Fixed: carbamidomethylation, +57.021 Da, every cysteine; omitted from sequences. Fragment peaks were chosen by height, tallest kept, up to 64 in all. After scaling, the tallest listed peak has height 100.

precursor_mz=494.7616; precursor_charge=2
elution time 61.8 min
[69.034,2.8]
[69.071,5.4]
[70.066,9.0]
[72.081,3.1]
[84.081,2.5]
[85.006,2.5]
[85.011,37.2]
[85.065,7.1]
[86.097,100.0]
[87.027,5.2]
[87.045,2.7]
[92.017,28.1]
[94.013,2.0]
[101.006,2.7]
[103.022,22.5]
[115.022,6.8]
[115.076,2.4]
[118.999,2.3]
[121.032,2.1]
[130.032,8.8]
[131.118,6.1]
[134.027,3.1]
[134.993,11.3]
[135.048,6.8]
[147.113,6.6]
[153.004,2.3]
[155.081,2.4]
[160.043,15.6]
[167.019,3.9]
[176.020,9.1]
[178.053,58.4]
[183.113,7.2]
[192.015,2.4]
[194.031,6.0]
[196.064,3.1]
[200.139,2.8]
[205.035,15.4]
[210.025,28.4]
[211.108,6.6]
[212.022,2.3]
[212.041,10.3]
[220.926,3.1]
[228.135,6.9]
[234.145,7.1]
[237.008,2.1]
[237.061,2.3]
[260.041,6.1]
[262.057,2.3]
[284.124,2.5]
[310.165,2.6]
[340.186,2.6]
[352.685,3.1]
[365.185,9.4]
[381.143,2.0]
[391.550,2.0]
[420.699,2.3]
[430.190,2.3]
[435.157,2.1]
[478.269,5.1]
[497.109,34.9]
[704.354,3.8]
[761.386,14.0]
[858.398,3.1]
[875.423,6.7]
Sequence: INGPEIMSK (fairly high)
Formula: C42H73N11O14S
Monoisotopic mass: 987.5059 Da
Error: +2.8 ppm
Explained intensity: 32%
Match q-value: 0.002
Precursor neutral mass: 987.509 Da
Termini: one end was not made by the enzyme
Order not fixed by the main ion series: P4-E5
Interpreted peaks: 70.066 -> immonium P; 84.081 -> immonium K-17; 86.097 -> immonium L/I; 147.113 -> y1; 200.139 -> a2; 211.108 -> b2-17; 228.135 -> b2; 234.145 -> y2; 284.124 -> int. GPE; 340.186 -> int. PEI; 352.685 -> y6(2+); 365.185 -> y3; 478.269 -> y4; 761.386 -> y7; 858.398 -> y8-17; 875.423 -> y8

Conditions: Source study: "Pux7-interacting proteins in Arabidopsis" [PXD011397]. The sample was obtained from Arabidopsis thaliana. Recorded for this sample: material: seedlings; medium: liquid GM medium; extract: GFP-Trap pull-down eluate. Digestion enzyme: trypsin. Acquisition: HCD on Q Exactive.